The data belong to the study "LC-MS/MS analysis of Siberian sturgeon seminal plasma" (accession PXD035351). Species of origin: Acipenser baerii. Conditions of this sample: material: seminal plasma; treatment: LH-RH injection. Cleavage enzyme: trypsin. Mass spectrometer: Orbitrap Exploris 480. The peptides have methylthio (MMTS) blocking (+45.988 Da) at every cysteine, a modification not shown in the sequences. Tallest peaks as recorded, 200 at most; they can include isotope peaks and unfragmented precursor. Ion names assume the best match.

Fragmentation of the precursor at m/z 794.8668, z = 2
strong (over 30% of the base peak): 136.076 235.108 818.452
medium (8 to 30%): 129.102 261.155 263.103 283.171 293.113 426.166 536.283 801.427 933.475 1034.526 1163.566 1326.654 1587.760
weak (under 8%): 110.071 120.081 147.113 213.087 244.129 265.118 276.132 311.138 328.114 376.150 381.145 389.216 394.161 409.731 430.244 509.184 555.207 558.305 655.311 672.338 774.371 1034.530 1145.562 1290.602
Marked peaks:
147.113  y1
261.155  y2
389.216  y3
536.283  y4
818.452  y7
409.731  y7^2
933.475  y8
1034.526  y9
1163.566  y10
263.103  b2
426.166  b3
555.207  b4
129.102  y1-18
244.129  y2-17
801.427  y7-17
1145.562  y10-18
655.311  y11-17^2
235.108  a2
213.087  DP internal
265.118  YE-28 internal
276.132  FQ internal
293.113  YE internal
311.138  FY internal
376.150  YET-18 internal
394.161  YET internal
430.244  PGKF internal
509.184  YETD internal
558.305  PGKFQ internal
120.081  F immonium
136.076  Y immonium
Peptide candidates:
1. DFYETDPGKFQNK 0.99
Chemical formula: C72H101N17O24 | Calculated monoisotopic mass: 1587.7205 Da | Backbone bonds with an ion: 9 of 12 | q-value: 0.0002 | From protein: Alpha-1,4 glucan phosphorylase (PYGM, A0AAD8CRJ0) | Location: 471-483